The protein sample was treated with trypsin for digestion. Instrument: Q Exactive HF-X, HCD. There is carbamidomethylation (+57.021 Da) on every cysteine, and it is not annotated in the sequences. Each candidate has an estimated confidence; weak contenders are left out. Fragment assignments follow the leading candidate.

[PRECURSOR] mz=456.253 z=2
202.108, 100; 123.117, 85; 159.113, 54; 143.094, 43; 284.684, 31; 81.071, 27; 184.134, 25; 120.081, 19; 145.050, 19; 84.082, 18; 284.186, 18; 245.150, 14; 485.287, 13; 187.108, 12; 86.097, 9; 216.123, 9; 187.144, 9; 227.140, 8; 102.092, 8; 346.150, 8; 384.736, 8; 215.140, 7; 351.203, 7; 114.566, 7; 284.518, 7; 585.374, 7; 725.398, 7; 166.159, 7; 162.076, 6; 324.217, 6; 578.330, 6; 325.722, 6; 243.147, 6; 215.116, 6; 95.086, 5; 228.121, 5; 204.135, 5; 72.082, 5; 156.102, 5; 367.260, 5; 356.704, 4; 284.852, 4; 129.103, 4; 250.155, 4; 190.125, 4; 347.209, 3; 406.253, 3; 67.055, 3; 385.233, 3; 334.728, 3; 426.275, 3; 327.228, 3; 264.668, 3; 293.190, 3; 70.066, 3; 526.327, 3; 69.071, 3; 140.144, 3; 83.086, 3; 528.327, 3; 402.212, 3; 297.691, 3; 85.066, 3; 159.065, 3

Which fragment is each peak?
72.082 → imm V
84.082 → imm K-NH3
86.097 → imm L/I
120.081 → imm F
129.103 → y1-H2O
159.113 → a2
187.108 → b2
204.135 → y2
351.203 → y3
578.330 → y6
725.398 → y7

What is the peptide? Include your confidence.
SVFGGLFGK (firm, 98%)

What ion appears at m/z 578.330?
The peak at m/z 578.330 is the ion y6, which here means the last 6 residues (GGLFGK), charge 1+.